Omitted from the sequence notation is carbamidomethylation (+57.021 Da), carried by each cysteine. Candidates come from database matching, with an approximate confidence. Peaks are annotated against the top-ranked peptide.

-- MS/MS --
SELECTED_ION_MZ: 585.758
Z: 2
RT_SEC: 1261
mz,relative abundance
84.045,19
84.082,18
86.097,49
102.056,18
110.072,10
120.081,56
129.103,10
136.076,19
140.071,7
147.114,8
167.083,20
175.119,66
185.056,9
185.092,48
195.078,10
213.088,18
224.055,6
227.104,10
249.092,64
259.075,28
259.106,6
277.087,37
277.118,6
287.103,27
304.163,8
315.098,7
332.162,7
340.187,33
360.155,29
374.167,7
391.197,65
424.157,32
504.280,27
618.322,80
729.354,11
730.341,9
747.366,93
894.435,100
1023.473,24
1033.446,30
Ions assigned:
y_7	894.435
y_6	747.366
y_5	618.322
y_1	175.119
y_3	391.197
a_2	249.092
imm(F)	120.081
imm(L/I)	86.097
b_2	277.087
b_3	424.157
b_3-CH4SO	360.155
b_2-H2O	259.075
y_4	504.280
y_8	1023.473
imm(E-H2O)	84.045
imm(E)	102.056
b_2-CH4SO	213.088
y_6-H2O	729.354
y_6-NH3	730.341
y_2	304.163
y_3-NH3	374.167
int. EF	277.118
Proposed peptide: M[Oxidation]EFENISER - very strong, 99%
Mods: oxidation on M1 | Elemental formula: C48H75N13O19S | Monoisotopic mass: 1169.5023 Da | Share of listed intensity explained: 75% | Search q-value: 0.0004 | Protein match: NmrA-like domain-containing protein (SMACR_07352, A0A8S8ZP32) | Position in protein: 246-254 | Protein's organism: Sordaria macrospora | Order not fixed by the main ion series: none

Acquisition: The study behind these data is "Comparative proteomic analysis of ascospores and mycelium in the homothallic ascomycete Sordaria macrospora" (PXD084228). The sample originates from Sordaria macrospora. Experimental condition: genotype: wild type; medium: SWG medium. The digestion used trypsin. Mass spectrometer Q Exactive HF, fragmentation HCD.